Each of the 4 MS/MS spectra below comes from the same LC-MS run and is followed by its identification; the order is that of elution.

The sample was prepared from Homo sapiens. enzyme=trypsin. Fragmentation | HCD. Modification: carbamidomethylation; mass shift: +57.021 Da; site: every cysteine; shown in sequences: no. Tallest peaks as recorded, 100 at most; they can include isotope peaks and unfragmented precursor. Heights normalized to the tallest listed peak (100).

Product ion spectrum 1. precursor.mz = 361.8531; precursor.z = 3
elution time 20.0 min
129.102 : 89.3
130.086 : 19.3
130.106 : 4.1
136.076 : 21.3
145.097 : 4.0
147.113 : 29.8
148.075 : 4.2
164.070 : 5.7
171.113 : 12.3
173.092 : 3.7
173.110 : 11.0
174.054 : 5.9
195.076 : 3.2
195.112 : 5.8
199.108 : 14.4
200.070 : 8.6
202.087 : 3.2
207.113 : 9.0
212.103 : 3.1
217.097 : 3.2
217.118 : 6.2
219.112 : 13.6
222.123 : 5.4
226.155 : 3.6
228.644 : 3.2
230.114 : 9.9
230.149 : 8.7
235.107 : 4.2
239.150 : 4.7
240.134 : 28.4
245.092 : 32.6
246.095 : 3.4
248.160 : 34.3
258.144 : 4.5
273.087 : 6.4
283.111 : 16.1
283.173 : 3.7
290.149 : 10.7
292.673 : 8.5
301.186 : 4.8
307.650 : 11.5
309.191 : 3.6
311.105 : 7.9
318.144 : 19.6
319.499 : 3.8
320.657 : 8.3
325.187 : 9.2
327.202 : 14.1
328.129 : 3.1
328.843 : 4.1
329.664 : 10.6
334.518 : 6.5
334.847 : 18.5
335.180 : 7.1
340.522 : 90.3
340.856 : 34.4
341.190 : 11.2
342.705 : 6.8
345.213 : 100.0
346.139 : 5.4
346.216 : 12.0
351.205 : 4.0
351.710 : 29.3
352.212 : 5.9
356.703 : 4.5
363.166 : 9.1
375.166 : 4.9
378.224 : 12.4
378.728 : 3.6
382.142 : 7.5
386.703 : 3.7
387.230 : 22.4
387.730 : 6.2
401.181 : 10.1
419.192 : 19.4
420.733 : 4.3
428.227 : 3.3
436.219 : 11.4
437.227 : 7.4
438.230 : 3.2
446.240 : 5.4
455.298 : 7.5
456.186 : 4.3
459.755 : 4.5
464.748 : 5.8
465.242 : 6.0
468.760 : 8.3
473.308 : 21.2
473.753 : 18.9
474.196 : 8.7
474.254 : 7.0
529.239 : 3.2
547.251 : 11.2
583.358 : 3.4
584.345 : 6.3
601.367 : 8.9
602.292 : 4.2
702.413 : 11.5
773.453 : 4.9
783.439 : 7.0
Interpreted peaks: 147.113 (y1 +K), 248.160 (y2 +T), 345.213 (y3 +P), 173.110 (y3 2+), 473.308 (y4 +K), 601.367 (y5 +Q), 301.186 (y5 2+), 702.413 (y6 +T), 351.710 (y6 2+), 773.453 (y7 +A), 387.230 (y7 2+), 468.760 (y8 2+ +Y), 311.105 (b2 +M(ox)Y), 382.142 (b3 +A), 129.102 (y1-H2O), 130.086 (y1-NH3), 230.149 (y2-H2O), 327.202 (y3-H2O), 455.298 (y4-H2O), 228.644 (y4-NH3 2+), 583.358 (y5-H2O), 584.345 (y5-NH3), 292.673 (y5-NH3 2+), 342.705 (y6-H2O 2+), 378.224 (y7-H2O 2+), 459.755 (y8-H2O 2+), 318.144 (b3-CH4SO), 419.192 (b4-CH4SO), 547.251 (b5-CH4SO), 283.111 (a2), 340.522 (p-CH4SO 3+), 136.076 (Imm-Y), 130.106 (y1-H2O isotope), 340.856 (p-CH4SO 3+ isotope), 341.190 (p-CH4SO 3+ 2nd isotope), 346.216 (y3 isotope), 352.212 (y6 2+ isotope), 378.728 (y7-H2O 2+ isotope), 387.730 (y7 2+ isotope)
First choice: M(ox)YATQKPTK, probability 99%
Modifications: oxidation on M1
Formula: C47H78N12O15S
Organism: Homo sapiens

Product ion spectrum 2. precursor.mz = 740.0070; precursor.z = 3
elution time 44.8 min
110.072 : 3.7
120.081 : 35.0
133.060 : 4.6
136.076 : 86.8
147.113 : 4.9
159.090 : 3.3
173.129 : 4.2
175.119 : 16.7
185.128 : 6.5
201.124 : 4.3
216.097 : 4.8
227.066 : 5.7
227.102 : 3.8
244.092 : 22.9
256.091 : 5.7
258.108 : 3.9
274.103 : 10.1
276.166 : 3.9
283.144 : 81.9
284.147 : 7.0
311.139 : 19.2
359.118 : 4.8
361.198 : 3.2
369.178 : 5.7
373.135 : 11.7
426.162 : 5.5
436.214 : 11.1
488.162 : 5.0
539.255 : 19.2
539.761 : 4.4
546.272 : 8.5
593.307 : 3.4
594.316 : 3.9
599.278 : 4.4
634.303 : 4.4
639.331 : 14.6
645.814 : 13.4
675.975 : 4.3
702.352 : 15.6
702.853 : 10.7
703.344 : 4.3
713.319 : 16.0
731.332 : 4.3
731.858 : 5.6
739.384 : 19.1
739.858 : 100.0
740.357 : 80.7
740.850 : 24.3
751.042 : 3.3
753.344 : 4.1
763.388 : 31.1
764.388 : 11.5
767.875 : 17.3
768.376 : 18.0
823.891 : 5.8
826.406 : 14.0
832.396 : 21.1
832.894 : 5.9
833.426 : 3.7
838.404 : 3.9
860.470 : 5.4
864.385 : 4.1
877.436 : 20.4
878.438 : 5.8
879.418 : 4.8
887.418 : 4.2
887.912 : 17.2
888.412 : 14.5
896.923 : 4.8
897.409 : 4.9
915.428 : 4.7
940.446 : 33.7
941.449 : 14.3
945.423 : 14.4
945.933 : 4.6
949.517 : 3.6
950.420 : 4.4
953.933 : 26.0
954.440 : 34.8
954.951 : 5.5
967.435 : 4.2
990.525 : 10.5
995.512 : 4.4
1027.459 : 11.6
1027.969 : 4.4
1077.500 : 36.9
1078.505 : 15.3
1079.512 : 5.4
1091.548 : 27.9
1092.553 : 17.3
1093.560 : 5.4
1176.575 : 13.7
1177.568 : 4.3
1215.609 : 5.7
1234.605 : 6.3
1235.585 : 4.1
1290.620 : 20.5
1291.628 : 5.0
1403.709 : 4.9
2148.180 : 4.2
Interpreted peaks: 175.119 (y1 +R), 436.214 (y4 +SSS), 599.278 (y5 +Y), 713.319 (y6 +N), 826.406 (y7 +L), 940.446 (y8 +N), 1077.500 (y9 +H), 539.255 (y9 2+), 1176.575 (y10 +V), 1290.620 (y11 +N), 645.814 (y11 2+), 1403.709 (y12 +L), 702.352 (y12 2+), 767.875 (y13 2+ +M), 832.396 (y14 2+ +E), 953.933 (y16 2+ +DQ), 1027.459 (y17 2+ +F), 311.139 (b2 +YF), 426.162 (b3 +D), 823.891 (y14-NH3 2+), 887.418 (y15-H2O 2+), 887.912 (y15-NH3 2+), 945.423 (y16-NH3 2+), 283.144 (a2), 216.097 (internal DQ-CO), 244.092 (internal DQ), 258.108 (internal QE), 373.135 (internal DQE), 110.072 (Imm-H), 120.081 (Imm-F), 136.076 (Imm-Y), 284.147 (a2 isotope), 539.761 (y9 2+ isotope), 702.853 (y12 2+ isotope), 768.376 (y13 2+ isotope), 832.894 (y14 2+ isotope), 888.412 (y15-NH3 2+ isotope), 941.449 (y8 isotope), 945.933 (y16-NH3 2+ isotope), 954.440 (y16 2+ isotope), 1027.969 (y17 2+ isotope), 1078.505 (y9 isotope), 1079.512 (y9 2nd isotope), 1291.628 (y11 isotope)
First choice: YFDQEMLNVHNLNYSSSR picked at isotope +1, probability 90%
Modifications: none
Formula: C96H141N27O32S
Organism: Homo sapiens

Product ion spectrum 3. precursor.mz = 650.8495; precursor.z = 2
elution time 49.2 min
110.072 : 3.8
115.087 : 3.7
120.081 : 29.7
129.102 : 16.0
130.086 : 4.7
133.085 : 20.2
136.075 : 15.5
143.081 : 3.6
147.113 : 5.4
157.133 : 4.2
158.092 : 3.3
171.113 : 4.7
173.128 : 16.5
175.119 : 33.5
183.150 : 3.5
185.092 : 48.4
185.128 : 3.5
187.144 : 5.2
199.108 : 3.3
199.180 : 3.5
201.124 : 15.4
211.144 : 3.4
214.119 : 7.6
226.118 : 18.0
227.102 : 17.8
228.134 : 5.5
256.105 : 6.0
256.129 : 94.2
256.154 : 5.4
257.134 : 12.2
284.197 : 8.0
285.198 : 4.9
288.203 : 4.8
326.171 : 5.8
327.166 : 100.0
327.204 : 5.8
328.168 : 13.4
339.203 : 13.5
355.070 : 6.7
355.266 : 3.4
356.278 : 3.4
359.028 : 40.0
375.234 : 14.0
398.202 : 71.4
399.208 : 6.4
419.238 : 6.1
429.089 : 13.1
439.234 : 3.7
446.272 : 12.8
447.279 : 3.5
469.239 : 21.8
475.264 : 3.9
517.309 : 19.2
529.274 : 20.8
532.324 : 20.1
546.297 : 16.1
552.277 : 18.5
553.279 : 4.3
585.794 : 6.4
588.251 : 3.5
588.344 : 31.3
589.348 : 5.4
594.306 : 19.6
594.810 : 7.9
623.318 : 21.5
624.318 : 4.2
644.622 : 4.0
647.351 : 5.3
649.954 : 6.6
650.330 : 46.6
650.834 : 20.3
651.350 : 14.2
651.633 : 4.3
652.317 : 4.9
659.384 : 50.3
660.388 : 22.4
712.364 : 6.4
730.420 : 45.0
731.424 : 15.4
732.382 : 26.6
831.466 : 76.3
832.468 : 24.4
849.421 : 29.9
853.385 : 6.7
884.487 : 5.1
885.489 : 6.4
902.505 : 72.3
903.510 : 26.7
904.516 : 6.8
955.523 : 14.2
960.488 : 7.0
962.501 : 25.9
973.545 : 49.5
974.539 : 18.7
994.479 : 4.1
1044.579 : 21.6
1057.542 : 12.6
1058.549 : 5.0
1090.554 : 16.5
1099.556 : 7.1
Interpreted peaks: 175.119 (y1 +R), 288.203 (y2 +I), 375.234 (y3 +S), 446.272 (y4 +A), 517.309 (y5 +A), 588.344 (y6 +A), 659.384 (y7 +A), 730.420 (y8 +A), 831.466 (y9 +T), 902.505 (y10 +A), 973.545 (y11 +A), 1044.579 (y12 +A), 884.487 (y10-H2O), 955.523 (y11-H2O), 158.092 (a2), 214.119 (internal AAA), 447.279 (y4 isotope), 589.348 (y6 isotope), 660.388 (y7 isotope), 731.424 (y8 isotope), 832.468 (y9 isotope), 903.510 (y10 isotope), 904.516 (y10 2nd isotope)
First choice: (carb)-AAAAAATAAAAASIR, probability 99%
Modifications: carbamylation on the N-terminus
Formula: C53H93N19O19
Organism: Homo sapiens

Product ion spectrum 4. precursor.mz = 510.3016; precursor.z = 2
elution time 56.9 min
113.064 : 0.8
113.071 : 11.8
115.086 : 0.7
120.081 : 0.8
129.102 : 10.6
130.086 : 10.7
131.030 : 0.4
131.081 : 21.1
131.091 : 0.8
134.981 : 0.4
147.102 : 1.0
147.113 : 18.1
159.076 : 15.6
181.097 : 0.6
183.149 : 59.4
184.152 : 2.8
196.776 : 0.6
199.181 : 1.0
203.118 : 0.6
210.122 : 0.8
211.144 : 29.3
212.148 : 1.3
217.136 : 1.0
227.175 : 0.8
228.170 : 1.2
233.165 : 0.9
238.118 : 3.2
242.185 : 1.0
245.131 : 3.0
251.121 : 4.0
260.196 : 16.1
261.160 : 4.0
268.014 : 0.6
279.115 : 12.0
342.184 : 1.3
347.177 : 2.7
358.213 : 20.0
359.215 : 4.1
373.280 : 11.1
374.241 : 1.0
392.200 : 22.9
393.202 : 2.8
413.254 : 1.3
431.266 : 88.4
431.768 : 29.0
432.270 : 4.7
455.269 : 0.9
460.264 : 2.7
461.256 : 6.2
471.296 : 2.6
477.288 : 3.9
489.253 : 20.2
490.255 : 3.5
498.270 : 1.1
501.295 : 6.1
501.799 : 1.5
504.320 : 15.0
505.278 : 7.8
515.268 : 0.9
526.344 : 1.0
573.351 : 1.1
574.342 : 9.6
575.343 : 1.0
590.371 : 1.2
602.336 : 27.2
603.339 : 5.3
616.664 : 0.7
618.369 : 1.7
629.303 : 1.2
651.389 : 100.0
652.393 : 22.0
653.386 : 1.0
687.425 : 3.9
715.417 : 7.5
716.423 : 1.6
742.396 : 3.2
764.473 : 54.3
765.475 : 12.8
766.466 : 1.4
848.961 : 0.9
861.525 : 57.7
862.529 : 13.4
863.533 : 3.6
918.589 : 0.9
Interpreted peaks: 147.113 (y1 +K), 260.196 (y2 +L), 373.280 (y3 +L), 504.320 (y4 +M), 651.389 (y5 +F), 764.473 (y6 +L), 861.525 (y7 +P), 431.266 (y7 2+), 159.076 (b2 +GT), 129.102 (y1-H2O), 130.086 (y1-NH3), 242.185 (y2-H2O), 238.118 (b3-H2O), 498.270 (b5-H2O), 742.396 (b7-H2O), 131.081 (a2), 501.295 (p-H2O 2+), 183.149 (internal PL-CO), 199.181 (internal LL-CO), 211.144 (internal PL), 217.136 (internal ML-CO), 227.175 (internal LL), 233.165 (internal LF-CO), 245.131 (internal ML), 251.121 (internal FM-CO), 261.160 (internal LF), 279.115 (internal FM), 358.213 (internal PLF), 392.200 (internal LFM), 489.253 (internal PLFM), 602.336 (internal PLFML), 715.417 (internal PLFMLL), 120.081 (Imm-F), 131.091 (y1-NH3 isotope), 184.152 (internal PL-CO isotope), 212.148 (internal PL isotope), 359.215 (internal PLF isotope), 393.202 (internal LFM isotope), 431.768 (y7 2+ isotope), 432.270 (y7 2+ 2nd isotope), 490.255 (internal PLFM isotope), 501.799 (p-H2O 2+ isotope), 603.339 (internal PLFML isotope), 652.393 (y5 isotope), 716.423 (internal PLFMLL isotope), 765.475 (y6 isotope), 862.529 (y7 isotope), 863.533 (y7 2nd isotope)
First choice: GTPLFMLLK, probability 99%
Modifications: none
Formula: C49H82N10O11S
Organism: Homo sapiens